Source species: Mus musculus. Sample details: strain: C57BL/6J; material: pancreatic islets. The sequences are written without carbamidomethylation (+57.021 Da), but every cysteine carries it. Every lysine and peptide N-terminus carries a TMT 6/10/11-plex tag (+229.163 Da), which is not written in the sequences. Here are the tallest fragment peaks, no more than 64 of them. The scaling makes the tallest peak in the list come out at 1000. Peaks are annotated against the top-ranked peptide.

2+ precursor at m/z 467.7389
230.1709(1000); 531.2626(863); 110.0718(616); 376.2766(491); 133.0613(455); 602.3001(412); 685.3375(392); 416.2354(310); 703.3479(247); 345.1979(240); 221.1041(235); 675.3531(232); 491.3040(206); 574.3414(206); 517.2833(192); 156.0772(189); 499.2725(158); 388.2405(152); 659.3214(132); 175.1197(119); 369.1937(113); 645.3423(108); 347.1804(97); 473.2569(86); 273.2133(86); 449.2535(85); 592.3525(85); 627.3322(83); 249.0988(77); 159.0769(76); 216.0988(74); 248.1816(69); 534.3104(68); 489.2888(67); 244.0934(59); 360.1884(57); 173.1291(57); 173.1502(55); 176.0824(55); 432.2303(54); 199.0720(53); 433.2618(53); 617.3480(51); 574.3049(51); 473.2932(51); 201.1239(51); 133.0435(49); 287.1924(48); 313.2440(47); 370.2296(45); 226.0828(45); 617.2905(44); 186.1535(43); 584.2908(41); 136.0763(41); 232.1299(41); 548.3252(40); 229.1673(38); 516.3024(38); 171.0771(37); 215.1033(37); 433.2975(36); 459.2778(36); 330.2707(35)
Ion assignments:
y1 175.1197
tag ion 230.1709
int(N[Deamidated]AG) 244.0934
b1 345.1979
a2 388.2405
b2 416.2354
b3 531.2626
a4 574.3049
b4-H2O 584.2908
b4 602.3001
b5 659.3214
Peptide call: N[Deamidated]AN[Deamidated]AGTR (good)
Chemical formula: C34[13C]4H64N11[15N]O15 | Explained intensity: 36% | Cleavages seen: 6 of 6 | Source protein: Protein shortage in chiasmata 1 ortholog (Shoc1, A2ALV5) | Order not fixed by the main ion series: none